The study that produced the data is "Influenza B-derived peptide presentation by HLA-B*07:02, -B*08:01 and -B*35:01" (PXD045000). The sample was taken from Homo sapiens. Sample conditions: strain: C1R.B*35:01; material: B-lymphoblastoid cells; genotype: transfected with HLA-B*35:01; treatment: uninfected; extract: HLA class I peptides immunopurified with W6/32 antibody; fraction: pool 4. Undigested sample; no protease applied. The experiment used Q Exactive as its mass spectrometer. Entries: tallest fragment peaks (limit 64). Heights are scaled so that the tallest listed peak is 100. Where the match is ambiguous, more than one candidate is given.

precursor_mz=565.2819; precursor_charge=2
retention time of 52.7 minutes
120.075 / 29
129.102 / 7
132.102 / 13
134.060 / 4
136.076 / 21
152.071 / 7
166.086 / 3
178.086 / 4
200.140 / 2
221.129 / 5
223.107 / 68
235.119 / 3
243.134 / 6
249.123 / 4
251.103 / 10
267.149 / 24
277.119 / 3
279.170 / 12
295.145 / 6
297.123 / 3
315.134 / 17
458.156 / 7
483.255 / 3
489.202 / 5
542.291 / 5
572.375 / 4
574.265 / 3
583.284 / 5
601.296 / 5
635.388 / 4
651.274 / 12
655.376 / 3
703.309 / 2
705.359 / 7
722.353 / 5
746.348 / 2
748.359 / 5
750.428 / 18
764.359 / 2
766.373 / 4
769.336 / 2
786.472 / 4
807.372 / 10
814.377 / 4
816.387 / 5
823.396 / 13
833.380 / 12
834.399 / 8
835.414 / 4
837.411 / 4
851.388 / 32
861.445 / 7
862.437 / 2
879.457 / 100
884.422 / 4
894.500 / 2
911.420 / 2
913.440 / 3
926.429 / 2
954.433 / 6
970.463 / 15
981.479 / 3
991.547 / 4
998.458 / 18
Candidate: SYEDRVTFL
Probability: 0.99
PTMs: none; Elemental formula: C51H76N12O17; Mass error: +3.6 ppm; Bond coverage: 5 of 8; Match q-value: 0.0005; Observed mass: 1128.549 Da; Order not shown by the fragments: S1-Y2, E3-D4, V6-T7
Peak identities: 132.102 y1+; 136.076 imm. Y; 221.129 int TF-CO; 223.107 a2+; 249.123 int TF; 251.103 b2+; 279.170 y2+; 635.388 y5+; 651.274 b5+; 823.396 a7+; 833.380 b7-H2O+; 851.388 b7+; 861.445 y7-H2O+; 862.437 y7-NH3+; 879.457 y7+; 970.463 a8+; 998.458 b8+